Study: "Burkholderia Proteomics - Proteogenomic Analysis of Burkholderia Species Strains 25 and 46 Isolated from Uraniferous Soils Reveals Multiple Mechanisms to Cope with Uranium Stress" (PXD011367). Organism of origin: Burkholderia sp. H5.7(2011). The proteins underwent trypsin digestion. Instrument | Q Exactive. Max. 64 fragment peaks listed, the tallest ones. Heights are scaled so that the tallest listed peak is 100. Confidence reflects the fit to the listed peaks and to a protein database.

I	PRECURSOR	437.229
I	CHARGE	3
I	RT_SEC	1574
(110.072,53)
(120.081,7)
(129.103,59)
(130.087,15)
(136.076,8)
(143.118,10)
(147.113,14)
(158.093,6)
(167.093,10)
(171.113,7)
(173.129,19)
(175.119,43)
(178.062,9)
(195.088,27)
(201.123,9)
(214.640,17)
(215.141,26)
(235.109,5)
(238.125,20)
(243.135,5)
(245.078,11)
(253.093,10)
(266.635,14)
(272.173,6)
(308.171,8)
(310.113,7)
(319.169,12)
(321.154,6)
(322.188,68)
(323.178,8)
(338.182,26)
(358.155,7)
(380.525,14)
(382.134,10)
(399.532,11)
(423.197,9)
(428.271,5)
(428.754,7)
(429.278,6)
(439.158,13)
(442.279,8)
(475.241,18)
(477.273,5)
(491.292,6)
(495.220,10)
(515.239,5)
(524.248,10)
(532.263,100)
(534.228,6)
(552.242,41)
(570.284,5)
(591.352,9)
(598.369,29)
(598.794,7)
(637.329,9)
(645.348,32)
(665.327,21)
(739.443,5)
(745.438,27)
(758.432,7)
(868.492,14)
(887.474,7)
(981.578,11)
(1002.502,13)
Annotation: {"175.119": "y1+", "338.182": "y2+", "475.241": "y3+", "238.125": "y3++", "645.348": "y5+", "323.178": "y5++", "758.432": "y6+", "887.474": "y7+", "1002.502": "y8+", "570.284": "y9++", "380.525": "y9+++", "598.794": "y10++", "399.532": "y10+++", "171.113": "b2+", "308.171": "b3+", "423.197": "b4+", "552.242": "b5+", "665.327": "b6+", "158.093": "y1-NH3+", "321.154": "y2-NH3+", "534.228": "b5-H2O+", "143.118": "a2+", "524.248": "a5+", "637.329": "a6+", "310.113": "internal GHD", "382.134": "internal HDE", "439.158": "internal GHDE", "495.220": "internal HDEI", "110.072": "imm(H)", "136.076": "imm(Y)"}
Best hit: LGHDEIVAHYR 0.99
Mods: none; Chemical formula: C58H88N18O17; Calculated monoisotopic mass: 1308.6575 Da; Explained intensity: 43%; Cleavages seen: 9 of 10